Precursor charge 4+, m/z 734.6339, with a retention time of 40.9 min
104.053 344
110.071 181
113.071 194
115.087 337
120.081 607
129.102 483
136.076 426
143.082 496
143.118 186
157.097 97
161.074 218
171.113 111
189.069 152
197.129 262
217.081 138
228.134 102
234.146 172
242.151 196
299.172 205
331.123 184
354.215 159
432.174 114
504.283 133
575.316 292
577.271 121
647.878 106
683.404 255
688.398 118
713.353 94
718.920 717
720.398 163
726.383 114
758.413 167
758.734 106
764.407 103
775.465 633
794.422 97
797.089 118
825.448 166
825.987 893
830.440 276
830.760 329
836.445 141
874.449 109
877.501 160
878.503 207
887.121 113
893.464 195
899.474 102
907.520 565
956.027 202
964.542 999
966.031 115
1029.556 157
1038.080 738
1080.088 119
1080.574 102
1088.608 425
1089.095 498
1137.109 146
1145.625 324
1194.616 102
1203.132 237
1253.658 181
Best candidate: AAVGMTDNTFNYTLAALRLSHIANGVSK, 0.99
Modifications: none
Molecular formula: C128H207N37O40S
Theoretical neutral mass: 2934.5022 Da
Precursor error: +1.5 ppm
Matched intensity: 74%
Protein: Alpha-glucan phosphorylase (Amuc_0235, B2UMC9)
Residues: 247-274
Protein's organism: Akkermansia muciniphila
Measured neutral mass: 2934.506 Da
Order not shown by the fragments: L17-S20, N24-V26, S27-K28
Fragment annotation:
104.053 344 immonium M
110.071 181 immonium H
113.071 194 unassigned
115.087 337 a(2)
120.081 607 immonium F
129.102 483 y(1)-H2O
136.076 426 immonium Y
143.082 496 b(2)
143.118 186 internal-AV-CO
157.097 97 internal-VG
161.074 218 internal-GM-CO
171.113 111 internal-AV
189.069 152 internal-GM
197.129 262 unassigned
217.081 138 internal-TD
228.134 102 internal-AVG
234.146 172 y(2)
242.151 196 b(3)
299.172 205 b(4)
331.123 184 unassigned
354.215 159 unassigned
432.174 114 internal-TDNT
504.283 133 y(5)
575.316 292 y(6)
577.271 121 unassigned
647.878 106 y(12)++
683.404 255 y(13)++
688.398 118 y(7)
713.353 94 unassigned
718.920 717 y(14)++
720.398 163 unassigned
726.383 114 unassigned
758.413 167 unassigned
758.734 106 unassigned
764.407 103 unassigned
775.465 633 y(15)++
794.422 97 unassigned
797.089 118 unassigned
825.448 166 y(8)
825.987 893 y(16)++
830.440 276 unassigned
830.760 329 unassigned
836.445 141 unassigned
874.449 109 unassigned
877.501 160 unassigned
878.503 207 unassigned
887.121 113 unassigned
893.464 195 unassigned
899.474 102 unassigned
907.520 565 y(17)++
956.027 202 y(18)-NH3++
964.542 999 y(18)++
966.031 115 unassigned
1029.556 157 y(19)-NH3++
1038.080 738 y(19)++
1080.088 119 y(20)-NH3++
1080.574 102 unassigned
1088.608 425 y(20)++
1089.095 498 unassigned
1137.109 146 y(21)-NH3++
1145.625 324 y(21)++
1194.616 102 y(22)-NH3++
1203.132 237 y(22)++
1253.658 181 y(23)++

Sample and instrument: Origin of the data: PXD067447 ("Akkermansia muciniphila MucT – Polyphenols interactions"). Derived from Akkermansia muciniphila ATCC BAA-835. The sample: strain: MucT (ATCC BAA-835); material: cells; medium: basal medium; treatment: vehicle control; time: 21 h. enzyme=trypsin. Precursors were fragmented using HCD; instrument: Orbitrap Exploris 480.